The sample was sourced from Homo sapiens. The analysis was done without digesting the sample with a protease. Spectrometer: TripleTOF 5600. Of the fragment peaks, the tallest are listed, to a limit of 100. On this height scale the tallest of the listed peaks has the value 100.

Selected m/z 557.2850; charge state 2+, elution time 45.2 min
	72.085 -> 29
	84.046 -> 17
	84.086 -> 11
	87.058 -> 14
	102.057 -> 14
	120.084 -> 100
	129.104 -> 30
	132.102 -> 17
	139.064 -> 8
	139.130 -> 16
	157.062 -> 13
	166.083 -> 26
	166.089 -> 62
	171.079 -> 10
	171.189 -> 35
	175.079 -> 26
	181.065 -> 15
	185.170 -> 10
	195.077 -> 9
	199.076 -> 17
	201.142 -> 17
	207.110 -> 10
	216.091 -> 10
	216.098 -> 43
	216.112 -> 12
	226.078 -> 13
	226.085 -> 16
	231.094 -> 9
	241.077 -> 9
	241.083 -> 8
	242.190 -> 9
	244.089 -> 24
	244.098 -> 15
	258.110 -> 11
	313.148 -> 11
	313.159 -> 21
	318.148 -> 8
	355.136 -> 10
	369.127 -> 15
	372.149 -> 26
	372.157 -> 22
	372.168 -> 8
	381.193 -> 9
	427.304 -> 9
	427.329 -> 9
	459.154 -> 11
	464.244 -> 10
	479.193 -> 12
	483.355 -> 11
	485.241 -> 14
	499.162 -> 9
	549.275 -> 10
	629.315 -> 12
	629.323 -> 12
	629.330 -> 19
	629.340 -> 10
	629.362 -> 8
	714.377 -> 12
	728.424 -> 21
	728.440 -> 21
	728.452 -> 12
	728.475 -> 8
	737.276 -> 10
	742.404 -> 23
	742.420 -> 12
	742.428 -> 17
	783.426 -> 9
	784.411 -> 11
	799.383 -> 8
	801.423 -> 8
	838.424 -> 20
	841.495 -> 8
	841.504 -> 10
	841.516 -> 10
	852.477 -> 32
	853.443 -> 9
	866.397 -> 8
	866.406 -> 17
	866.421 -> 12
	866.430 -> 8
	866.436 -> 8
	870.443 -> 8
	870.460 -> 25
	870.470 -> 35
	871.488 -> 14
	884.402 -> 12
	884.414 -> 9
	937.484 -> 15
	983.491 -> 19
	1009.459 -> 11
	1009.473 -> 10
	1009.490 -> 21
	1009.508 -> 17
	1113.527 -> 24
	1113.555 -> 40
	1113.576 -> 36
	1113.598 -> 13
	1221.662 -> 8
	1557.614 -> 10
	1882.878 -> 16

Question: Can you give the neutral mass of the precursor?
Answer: 1112.555 Da = 2 × (m/z − 1.00728).

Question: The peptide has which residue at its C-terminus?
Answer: Phenylalanine, written F.

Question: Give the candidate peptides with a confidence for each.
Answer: NEQLKTSFF
Confidence in the match: firm

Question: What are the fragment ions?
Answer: 166.089 [y1]; 313.159 [y2]; 629.330 [y5]; 742.420 [y6]; 870.470 [y7]; 244.089 [b2]; 372.149 [b3]; 485.241 [b4]; 714.377 [b6]; 801.423 [b7]; 852.477 [y7-H2O]; 853.443 [y7-NH3]; 226.085 [b2-H2O]; 216.098 [a2]; 84.046 [Imm-E-H2O]; 102.057 [Imm-E]

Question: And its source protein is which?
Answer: ATP-dependent RNA helicase DDX54 (DDX54, Q8TDD1), residues 308 to 316.

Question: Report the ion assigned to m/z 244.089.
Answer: The signal at m/z 244.089 is annotated b2: the first 2 residues (NE), charge 1+.

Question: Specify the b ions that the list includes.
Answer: b2, b3, b4, b6 and b7.